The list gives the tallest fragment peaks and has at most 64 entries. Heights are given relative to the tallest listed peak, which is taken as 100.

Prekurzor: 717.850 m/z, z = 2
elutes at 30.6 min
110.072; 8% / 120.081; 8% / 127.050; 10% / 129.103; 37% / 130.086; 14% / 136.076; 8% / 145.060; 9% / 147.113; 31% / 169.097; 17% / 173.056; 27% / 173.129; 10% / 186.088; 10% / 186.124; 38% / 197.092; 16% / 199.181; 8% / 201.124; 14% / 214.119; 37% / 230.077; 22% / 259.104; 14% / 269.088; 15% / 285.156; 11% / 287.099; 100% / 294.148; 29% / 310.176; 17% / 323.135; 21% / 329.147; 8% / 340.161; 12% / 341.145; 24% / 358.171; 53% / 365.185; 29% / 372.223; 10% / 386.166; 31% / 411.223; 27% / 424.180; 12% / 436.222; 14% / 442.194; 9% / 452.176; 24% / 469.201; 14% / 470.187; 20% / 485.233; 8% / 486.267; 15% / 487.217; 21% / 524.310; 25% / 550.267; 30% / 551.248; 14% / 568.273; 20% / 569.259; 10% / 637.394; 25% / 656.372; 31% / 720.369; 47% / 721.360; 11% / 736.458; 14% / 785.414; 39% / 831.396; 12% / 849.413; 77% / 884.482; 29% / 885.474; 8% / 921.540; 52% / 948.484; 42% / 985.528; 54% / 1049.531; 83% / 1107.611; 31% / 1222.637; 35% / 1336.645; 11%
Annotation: 287.099 is b3, 1049.531 is y10, 849.413 is y8, 985.528 is y10-CH4SO, 358.171 is a4, 720.369 is y7, 948.484 is y9, 785.414 is y8-CH4SO, 129.103 is y1-H2O, 386.166 is b4, 147.113 is y1, 656.372 is y7-CH4SO, 550.267 is y5, 294.148 is y2, 365.185 is y3, 884.482 is y9-CH4SO, 173.056 is b2, 230.077 is int(DN), 487.217 is b5, 470.187 is b5-NH3, 568.273 is b6-H2O, 486.267 is y5-CH4SO, 269.088 is b3-H2O, 436.222 is y4, 201.124 is int(VT), 469.201 is b5-H2O, 130.086 is y1-NH3, 259.104 is a3, 831.396 is y8-H2O, 285.156 is int(GIN), 173.129 is int(VT-CO), 372.223 is y4-CH4SO, 186.088 is int(NA), 569.259 is b6-NH3, 145.060 is a2
Interpretation: GDNVTVEGINAAM[Oxidation]K (0.99)
Monoisotopic mass: 1433.6820 Da
Explained intensity: 65%
Bonds covered: 11 of 13
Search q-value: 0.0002
From protein: Glyceraldehyde-3-phosphate dehydrogenase (gap, B0MGD3)
Protein positions: 269-282
Taxon: Anaerostipes caccae
Observed mass: 1433.685 Da
Residues whose order the peaks leave open: G1-D2, G8-I9
Likely co-fragmented peptide: VNDGEGQVLLTYK (2+, m/z 718.38): 214.119 is b2, 310.176 is y2, 329.147 is b3, 411.223 is y3, 524.310 is y4, 637.394 is y5, 736.458 is y6, 921.540 is y8, 1107.611 is y10, 1222.637 is y11

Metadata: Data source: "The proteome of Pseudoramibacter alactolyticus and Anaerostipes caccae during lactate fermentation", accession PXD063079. Organisms in this study: Anaerostipes caccae and Pseudoramibacter alactolyticus. Conditions of this sample: material: cells; time: mid-exponential phase. Digestion of the proteins employed trypsin. The instrument in this experiment was Q Exactive; ions were fragmented by HCD.